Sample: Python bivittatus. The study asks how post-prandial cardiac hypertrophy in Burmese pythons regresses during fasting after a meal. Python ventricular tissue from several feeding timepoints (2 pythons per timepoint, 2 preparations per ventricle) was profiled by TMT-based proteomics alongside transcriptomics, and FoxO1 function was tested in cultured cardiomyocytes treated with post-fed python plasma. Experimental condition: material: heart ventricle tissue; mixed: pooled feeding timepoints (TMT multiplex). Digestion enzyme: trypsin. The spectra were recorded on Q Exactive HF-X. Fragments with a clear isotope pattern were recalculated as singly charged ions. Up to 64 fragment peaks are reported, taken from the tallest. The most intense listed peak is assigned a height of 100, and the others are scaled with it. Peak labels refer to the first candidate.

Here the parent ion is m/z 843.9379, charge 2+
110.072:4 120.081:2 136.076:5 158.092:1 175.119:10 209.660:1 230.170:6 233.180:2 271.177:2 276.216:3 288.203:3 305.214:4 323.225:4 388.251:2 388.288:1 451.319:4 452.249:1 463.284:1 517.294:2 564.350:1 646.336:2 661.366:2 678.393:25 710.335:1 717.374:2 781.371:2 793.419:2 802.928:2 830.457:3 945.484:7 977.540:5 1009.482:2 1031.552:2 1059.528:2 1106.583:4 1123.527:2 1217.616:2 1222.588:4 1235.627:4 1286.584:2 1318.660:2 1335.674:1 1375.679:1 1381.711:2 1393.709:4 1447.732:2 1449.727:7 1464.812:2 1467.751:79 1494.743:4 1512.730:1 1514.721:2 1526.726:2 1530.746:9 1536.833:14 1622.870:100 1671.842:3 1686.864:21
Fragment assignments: 678.393 -> y5 | 1686.864 -> precursor | 175.119 -> y1 | 945.484 -> b6-CH4SO | 977.540 -> y8 | 136.076 -> immonium Y | 1494.743 -> b10-H2O | 1235.627 -> y10 | 305.214 -> intact tag | 1222.588 -> b8-CH4SO | 1106.583 -> y9 | 288.203 -> y2 | 830.457 -> b5-CH4SO | 271.177 -> y2-NH3 | 1009.482 -> b6 | 717.374 -> b4-CH4SO | 793.419 -> y6 | 1286.584 -> b8 | 781.371 -> b4 | 646.336 -> b3-CH4SO | 1123.527 -> b7 | 1059.528 -> b7-CH4SO | 1217.616 -> y10-H2O | 661.366 -> y5-NH3 | 517.294 -> b2-CH4SO | 1335.674 -> b9-CH4SO | 564.350 -> y4 | 452.249 -> b1 | 158.092 -> y1-NH3 | 710.335 -> b3
Likeliest peptide: [+304.2071]-M[+15.9949]EEALDNYIIR, 99%
Chemical formula: C67[13C]7H120N16[15N]2O24S | Mass error: -0.4 ppm | Matched intensity: 33% | Backbone bonds with an ion: 10 of 10 | From protein: propionyl-CoA carboxylase (LOC103054318, A0A9F2PML3) | Taxon: Python bivittatus | Neutral mass: 1685.861 Da | Stretches of unproven order: none